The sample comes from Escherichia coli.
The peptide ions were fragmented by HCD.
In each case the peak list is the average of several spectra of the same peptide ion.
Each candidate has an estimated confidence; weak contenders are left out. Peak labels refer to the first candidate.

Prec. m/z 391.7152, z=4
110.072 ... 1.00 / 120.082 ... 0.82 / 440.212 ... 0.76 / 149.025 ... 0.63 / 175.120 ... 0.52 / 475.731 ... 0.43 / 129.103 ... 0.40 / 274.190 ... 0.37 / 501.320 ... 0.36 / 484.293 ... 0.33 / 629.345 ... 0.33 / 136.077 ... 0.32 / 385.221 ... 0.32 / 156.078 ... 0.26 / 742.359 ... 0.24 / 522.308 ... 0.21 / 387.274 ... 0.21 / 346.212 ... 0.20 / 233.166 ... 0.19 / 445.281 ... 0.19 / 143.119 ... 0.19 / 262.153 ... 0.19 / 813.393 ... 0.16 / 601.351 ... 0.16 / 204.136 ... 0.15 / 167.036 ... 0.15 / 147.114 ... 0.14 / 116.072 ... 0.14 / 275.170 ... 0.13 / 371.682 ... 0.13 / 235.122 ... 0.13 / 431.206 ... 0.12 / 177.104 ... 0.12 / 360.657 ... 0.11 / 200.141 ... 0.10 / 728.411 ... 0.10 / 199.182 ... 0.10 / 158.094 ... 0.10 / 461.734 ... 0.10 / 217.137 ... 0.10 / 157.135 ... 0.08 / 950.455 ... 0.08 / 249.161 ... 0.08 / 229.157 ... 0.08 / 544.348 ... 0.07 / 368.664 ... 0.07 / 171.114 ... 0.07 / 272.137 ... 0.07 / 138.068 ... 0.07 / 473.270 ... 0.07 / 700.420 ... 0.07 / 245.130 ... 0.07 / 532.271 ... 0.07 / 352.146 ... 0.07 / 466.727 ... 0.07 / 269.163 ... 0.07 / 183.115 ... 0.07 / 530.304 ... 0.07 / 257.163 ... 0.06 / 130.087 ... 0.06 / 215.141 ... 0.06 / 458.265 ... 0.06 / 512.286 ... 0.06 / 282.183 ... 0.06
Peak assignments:
* 175.12 = y1
* 274.19 = y2
* 387.27 = y3
* 501.32 = y4
* 235.12 = b2
* 440.21 = b7^2
* 950.46 = b8
* 475.73 = b8^2
* 532.27 = b9^2
* 158.09 = y1-17
* 257.16 = y2-17
* 484.29 = y4-17
* 431.21 = b7-18^2
* 466.73 = b8-18^2
* 217.14 = internal FP-28
* 245.13 = internal FP
* 742.36 = internal PERFPD
* 110.07 = imm. H
* 120.08 = imm. F
Putative peptide: HPERFPDAINLVR (confidence 0.99)
Modified residues: none | Theoretical neutral mass: 1562.8318 Da | Explained intensity: 47% | From protein: 3-deoxy-D-manno-octulosonic acid transferase (waaA, P0AC75) | Location: 270-282 | Order not shown by the fragments: H1-P2, E3-D7